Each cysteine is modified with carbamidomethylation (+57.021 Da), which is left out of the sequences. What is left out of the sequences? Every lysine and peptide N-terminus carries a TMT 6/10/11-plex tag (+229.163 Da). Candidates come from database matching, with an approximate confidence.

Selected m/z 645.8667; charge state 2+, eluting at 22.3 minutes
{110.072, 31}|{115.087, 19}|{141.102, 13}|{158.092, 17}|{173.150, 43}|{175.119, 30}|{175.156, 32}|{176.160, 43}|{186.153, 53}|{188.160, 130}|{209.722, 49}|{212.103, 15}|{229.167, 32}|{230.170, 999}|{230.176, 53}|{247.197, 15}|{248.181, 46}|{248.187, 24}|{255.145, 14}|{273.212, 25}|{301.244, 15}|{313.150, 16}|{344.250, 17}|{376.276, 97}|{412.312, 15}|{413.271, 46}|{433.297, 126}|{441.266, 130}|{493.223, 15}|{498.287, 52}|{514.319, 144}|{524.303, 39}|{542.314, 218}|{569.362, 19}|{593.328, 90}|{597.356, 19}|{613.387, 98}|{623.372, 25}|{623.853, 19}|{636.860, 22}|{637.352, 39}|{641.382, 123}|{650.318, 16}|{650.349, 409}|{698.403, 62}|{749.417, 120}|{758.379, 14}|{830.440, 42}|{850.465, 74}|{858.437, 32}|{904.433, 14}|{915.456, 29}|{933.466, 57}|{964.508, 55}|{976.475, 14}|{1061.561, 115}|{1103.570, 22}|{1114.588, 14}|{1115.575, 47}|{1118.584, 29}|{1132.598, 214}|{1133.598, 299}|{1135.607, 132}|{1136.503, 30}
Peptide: PNTVGCGK
Estimated probability: 0.99
Modified residues: only the fixed ones
Monoisotopic mass: 1289.7168 Da
Share of listed intensity explained: 61%
Protein: La-related protein 4B (LARP4B, Q92615)
Location: 674-681
Neutral mass: 1289.719 Da
Matched peaks: {"230.170": "cleaved tag", "376.276": "y1", "413.271": "a2", "433.297": "y2", "441.266": "b2", "514.319": "a3", "524.303": "b3-18", "542.314": "b3", "593.328": "y3", "613.387": "a4", "623.372": "b4-18", "636.860": "precursor-18^2", "637.352": "precursor-17^2", "641.382": "b4", "650.349": "y4", "698.403": "b5", "749.417": "y5", "830.440": "a6", "850.465": "y6", "858.437": "b6", "915.456": "b7", "964.508": "y7"}

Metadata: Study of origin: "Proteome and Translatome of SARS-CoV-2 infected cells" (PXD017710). The specimen is from Homo sapiens. Experimental condition: run type: fraction series; material: cells; fraction: 5. The digestion used trypsin. These are HCD spectra acquired on Q Exactive HF.